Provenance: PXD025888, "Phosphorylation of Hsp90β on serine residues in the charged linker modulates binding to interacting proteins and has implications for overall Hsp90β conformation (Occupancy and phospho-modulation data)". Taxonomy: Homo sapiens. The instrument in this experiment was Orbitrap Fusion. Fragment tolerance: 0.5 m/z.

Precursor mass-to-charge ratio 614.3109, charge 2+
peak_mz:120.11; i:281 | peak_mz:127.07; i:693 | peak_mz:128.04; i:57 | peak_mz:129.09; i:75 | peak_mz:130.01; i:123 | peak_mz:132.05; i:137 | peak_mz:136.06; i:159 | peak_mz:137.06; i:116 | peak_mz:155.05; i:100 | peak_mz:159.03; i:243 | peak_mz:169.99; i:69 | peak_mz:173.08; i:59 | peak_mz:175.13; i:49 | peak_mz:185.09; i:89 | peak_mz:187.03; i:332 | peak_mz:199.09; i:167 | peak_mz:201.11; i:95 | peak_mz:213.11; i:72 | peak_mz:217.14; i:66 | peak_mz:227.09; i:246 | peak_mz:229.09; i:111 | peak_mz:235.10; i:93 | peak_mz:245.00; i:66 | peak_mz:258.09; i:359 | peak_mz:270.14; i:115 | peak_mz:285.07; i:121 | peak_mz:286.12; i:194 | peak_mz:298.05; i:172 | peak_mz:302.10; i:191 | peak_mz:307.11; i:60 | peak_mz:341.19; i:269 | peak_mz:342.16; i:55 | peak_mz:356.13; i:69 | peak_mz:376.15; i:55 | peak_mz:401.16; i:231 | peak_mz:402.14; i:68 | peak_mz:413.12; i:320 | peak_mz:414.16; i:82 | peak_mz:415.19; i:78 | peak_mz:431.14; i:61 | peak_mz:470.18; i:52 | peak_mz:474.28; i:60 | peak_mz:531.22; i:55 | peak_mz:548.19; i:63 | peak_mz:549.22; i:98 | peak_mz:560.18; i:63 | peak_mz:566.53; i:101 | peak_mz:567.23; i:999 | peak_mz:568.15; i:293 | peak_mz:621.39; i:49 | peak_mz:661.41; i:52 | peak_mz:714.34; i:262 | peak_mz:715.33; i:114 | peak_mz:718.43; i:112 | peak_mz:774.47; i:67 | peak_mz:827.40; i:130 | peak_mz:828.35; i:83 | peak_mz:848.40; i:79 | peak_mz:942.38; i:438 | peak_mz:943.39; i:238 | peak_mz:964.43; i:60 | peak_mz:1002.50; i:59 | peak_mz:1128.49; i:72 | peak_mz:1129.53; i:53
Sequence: VWDLFPEADK[Label:13C(6)15N(2)]
Chance of being right: 0.99
Calculated mass: 1226.6063 Da
Explained intensity: 49%
Bond coverage: 9 of 9
Precursor neutral mass: 1226.607 Da
Fragment ions:
peak_mz:120.11; i:281; label:imm(F) | peak_mz:127.07; i:693; label:unknown | peak_mz:128.04; i:57; label:unknown | peak_mz:129.09; i:75; label:unknown | peak_mz:130.01; i:123; label:unknown | peak_mz:132.05; i:137; label:unknown | peak_mz:136.06; i:159; label:unknown | peak_mz:137.06; i:116; label:unknown | peak_mz:155.05; i:100; label:y(1) | peak_mz:159.03; i:243; label:imm(W) | peak_mz:169.99; i:69; label:unknown | peak_mz:173.08; i:59; label:unknown | peak_mz:175.13; i:49; label:unknown | peak_mz:185.09; i:89; label:unknown | peak_mz:187.03; i:332; label:unknown | peak_mz:199.09; i:167; label:unknown | peak_mz:201.11; i:95; label:unknown | peak_mz:213.11; i:72; label:unknown | peak_mz:217.14; i:66; label:unknown | peak_mz:227.09; i:246; label:unknown | peak_mz:229.09; i:111; label:unknown | peak_mz:235.10; i:93; label:unknown | peak_mz:245.00; i:66; label:unknown | peak_mz:258.09; i:359; label:a(2) | peak_mz:270.14; i:115; label:y(2) | peak_mz:285.07; i:121; label:unknown | peak_mz:286.12; i:194; label:b(2) | peak_mz:298.05; i:172; label:unknown | peak_mz:302.10; i:191; label:unknown | peak_mz:307.11; i:60; label:unknown | peak_mz:341.19; i:269; label:y(3) | peak_mz:342.16; i:55; label:unknown | peak_mz:356.13; i:69; label:unknown | peak_mz:376.15; i:55; label:unknown | peak_mz:401.16; i:231; label:b(3) | peak_mz:402.14; i:68; label:b(3) 13C | peak_mz:413.12; i:320; label:unknown | peak_mz:414.16; i:82; label:unknown | peak_mz:415.19; i:78; label:unknown | peak_mz:431.14; i:61; label:unknown | peak_mz:470.18; i:52; label:y(4) | peak_mz:474.28; i:60; label:unknown | peak_mz:531.22; i:55; label:unknown | peak_mz:548.19; i:63; label:unknown | peak_mz:549.22; i:98; label:y(5)-H2O | peak_mz:560.18; i:63; label:unknown | peak_mz:566.53; i:101; label:unknown | peak_mz:567.23; i:999; label:y(5) | peak_mz:568.15; i:293; label:y(5) 13C | peak_mz:621.39; i:49; label:unknown | peak_mz:661.41; i:52; label:b(5) | peak_mz:714.34; i:262; label:y(6) | peak_mz:715.33; i:114; label:y(6) 13C | peak_mz:718.43; i:112; label:unknown | peak_mz:774.47; i:67; label:unknown | peak_mz:827.40; i:130; label:y(7) | peak_mz:828.35; i:83; label:y(7) 13C | peak_mz:848.40; i:79; label:unknown | peak_mz:942.38; i:438; label:y(8) | peak_mz:943.39; i:238; label:y(8) 13C | peak_mz:964.43; i:60; label:unknown | peak_mz:1002.50; i:59; label:unknown | peak_mz:1128.49; i:72; label:y(9) | peak_mz:1129.53; i:53; label:y(9) 13C